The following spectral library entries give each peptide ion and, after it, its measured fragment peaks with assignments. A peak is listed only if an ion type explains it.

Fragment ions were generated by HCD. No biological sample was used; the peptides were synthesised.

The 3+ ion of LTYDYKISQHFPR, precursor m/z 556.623
#1 120.0805 = 2 [imm F]
#2 136.0757 = 6 [imm Y]
#3 175.1184 = 3 [y1]
#4 187.1440 = 18 [a2]
#5 197.1262 = 2 [b2-H2O]
#6 215.1390 = 25 [b2]
#7 272.1694 = 2 [y2]
#8 278.6547 = 2 [y4 2+]
#9 360.1928 = 3 [b3-H2O]
#10 386.1963 = 2 [y6 2+]
#11 419.2388 = 3 [y3]
#12 485.2460 = 21 [y11 3+]
#13 493.2308 = 2 [b4]
#14 506.7847 = 2 [y8 2+]
#15 518.9275 = 10 [y12 3+]
#16 519.2615 = 13 [y12 3+ isotope]
#17 550.6199 = 38 [prec-H2O 3+]
#18 588.3176 = 13 [y9 2+]
#19 625.3160 = 4 [b10 2+]
#20 645.8339 = 19 [y10 2+]
#21 718.8588 = 3 [y11-NH3 2+]
#22 727.3651 = 100 [y11 2+]
#23 777.8876 = 37 [y12 2+]
Probability: 0.99

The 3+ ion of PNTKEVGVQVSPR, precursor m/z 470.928
#1 212.1031 = 10 [b2]
#2 272.1711 = 10 [y2]
#3 284.6637 = 21 [y5-H2O 2+]
#4 293.6694 = 22 [y5 2+]
#5 335.1820 = 10 [b6 2+]
#6 343.2014 = 11 [y6 2+]
#7 359.2035 = 55 [y3]
#8 363.6899 = 7 [b7 2+]
#9 413.2275 = 41 [b8 2+]
#10 458.2731 = 95 [y4]
#11 464.9185 = 55 [prec-H2O 3+]
#12 465.2547 = 100 [prec-NH3 3+]
#13 468.2482 = 8 [b9-H2O 2+]
#14 468.7479 = 14 [b9-NH3 2+]
#15 477.2560 = 57 [b9 2+]
#16 526.7902 = 17 [b10 2+]
#17 569.3044 = 13 [y5-NH3]
#18 570.2941 = 14 [b5]
#19 586.3303 = 92 [y5]
#20 600.3410 = 35 [y11 2+]
#21 648.8574 = 11 [y12-NH3 2+]
#22 657.3641 = 49 [y12 2+]
#23 669.3609 = 10 [b6]
#24 726.3730 = 21 [b7]
#25 742.4196 = 14 [y7]
#26 825.4491 = 25 [b8]
#27 953.4995 = 7 [b9]
Probability: 0.99

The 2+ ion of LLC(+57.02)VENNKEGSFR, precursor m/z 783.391
#1 133.0428 = 6 [imm C(cam)]
#2 175.1189 = 6 [y1]
#3 199.1806 = 10 [a2]
#4 227.1746 = 7 [b2]
#5 322.1858 = 4 [y2]
#6 387.2065 = 29 [b3]
#7 409.2190 = 4 [y3]
#8 458.2809 = 3 [a4]
#9 466.2419 = 21 [y4]
#10 486.2731 = 6 [b4]
#11 590.2900 = 4 [y10 2+]
#12 595.2816 = 12 [y5]
#13 615.3157 = 8 [b5]
#14 661.7964 = 11 [y11-NH3 2+]
#15 670.3063 = 100 [y11 2+]
#16 726.8478 = 17 [y12 2+]
#17 774.3836 = 26 [prec-H2O 2+]
#18 774.8802 = 89 [prec-NH3 2+]
#19 837.4176 = 8 [y7]
#20 843.4033 = 3 [b7]
#21 951.4667 = 18 [y8]
#22 971.5022 = 4 [b8]
#23 1080.5060 = 27 [y9]
#24 1100.5383 = 9 [b9]
#25 1162.5562 = 3 [y10-NH3]
#26 1179.5758 = 18 [y10]
#27 1339.6031 = 12 [y11]
Probability: 0.99